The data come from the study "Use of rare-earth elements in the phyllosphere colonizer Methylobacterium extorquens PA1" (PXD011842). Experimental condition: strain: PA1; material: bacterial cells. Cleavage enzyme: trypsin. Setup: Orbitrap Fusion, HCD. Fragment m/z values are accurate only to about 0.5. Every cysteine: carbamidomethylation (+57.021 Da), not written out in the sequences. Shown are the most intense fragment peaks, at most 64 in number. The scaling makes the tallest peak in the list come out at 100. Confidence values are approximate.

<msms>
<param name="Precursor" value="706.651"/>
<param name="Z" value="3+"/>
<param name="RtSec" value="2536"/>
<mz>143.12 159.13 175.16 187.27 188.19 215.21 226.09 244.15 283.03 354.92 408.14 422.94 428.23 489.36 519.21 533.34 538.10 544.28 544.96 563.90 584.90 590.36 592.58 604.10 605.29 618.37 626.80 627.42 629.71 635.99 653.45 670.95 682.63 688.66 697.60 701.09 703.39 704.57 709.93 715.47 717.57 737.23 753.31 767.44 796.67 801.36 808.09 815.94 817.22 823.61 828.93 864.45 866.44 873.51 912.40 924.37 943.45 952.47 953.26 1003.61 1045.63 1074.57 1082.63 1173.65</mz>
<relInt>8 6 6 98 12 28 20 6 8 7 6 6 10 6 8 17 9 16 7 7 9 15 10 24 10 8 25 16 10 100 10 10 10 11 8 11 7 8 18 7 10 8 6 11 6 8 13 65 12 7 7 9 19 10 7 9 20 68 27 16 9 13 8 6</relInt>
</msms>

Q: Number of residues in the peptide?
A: 19 residues long.

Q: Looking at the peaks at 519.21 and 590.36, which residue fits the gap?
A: Difference 71.15, in line with alanine (A) (residue mass 71.04).

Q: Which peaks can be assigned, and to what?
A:
175.16  y1
187.27  a2
215.21  b2
244.15  a3
519.21  y4
538.10  y9^2
590.36  y5
626.80  b12^2
703.39  y6
709.93  y12^2
767.44  y13^2
815.94  y14^2
866.44  y7
873.51  y15^2
912.40  b9-NH3
924.37  y16^2
943.45  y17-H2O^2
952.47  y17^2
1003.61  y8
1074.57  y9

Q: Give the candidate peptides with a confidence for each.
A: TLGTDPDNDDAHYLAESQR (confidence 0.99)

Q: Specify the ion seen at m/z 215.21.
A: m/z 215.21 is assigned as b2, that is, the first 2 residues (TL), charge 1+.

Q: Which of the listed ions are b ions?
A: b2 and b12.